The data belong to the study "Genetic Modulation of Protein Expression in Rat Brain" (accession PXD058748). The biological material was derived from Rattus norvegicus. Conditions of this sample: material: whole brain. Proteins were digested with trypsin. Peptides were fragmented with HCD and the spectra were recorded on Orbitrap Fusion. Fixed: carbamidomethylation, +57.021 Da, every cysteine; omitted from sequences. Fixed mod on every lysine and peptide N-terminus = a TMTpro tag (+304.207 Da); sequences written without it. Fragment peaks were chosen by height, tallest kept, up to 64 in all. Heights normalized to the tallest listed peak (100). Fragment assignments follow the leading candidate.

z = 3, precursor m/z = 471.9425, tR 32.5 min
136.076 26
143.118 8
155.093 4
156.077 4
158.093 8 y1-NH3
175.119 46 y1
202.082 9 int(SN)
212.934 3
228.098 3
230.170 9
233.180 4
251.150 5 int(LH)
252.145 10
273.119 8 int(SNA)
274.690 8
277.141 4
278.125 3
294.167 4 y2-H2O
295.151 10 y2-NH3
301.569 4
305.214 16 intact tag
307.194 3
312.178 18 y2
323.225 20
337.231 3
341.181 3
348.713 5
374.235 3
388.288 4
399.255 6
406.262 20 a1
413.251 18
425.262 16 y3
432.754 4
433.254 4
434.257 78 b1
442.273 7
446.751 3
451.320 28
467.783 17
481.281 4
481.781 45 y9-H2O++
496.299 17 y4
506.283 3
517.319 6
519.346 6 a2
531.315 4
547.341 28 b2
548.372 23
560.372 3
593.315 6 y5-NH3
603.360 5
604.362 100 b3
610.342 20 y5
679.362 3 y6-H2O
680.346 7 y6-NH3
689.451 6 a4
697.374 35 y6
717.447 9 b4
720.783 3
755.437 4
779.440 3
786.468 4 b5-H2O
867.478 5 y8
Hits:
1. EIGISNALHR - confident, 99%
Modified residues: only the fixed ones | Molecular formula: C55[13C]7H105N17[15N]2O18 | Monoisotopic mass: 1412.8061 Da | Precursor error: -0.3 ppm | Matched intensity: 66% | Bonds covered: 9 of 9 | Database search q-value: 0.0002 | From protein: Liprin-alpha-4 (Ppfia4, Q91Z80) | Position in protein: 732-741 | Protein's organism: Rattus norvegicus | Order taken from the database: none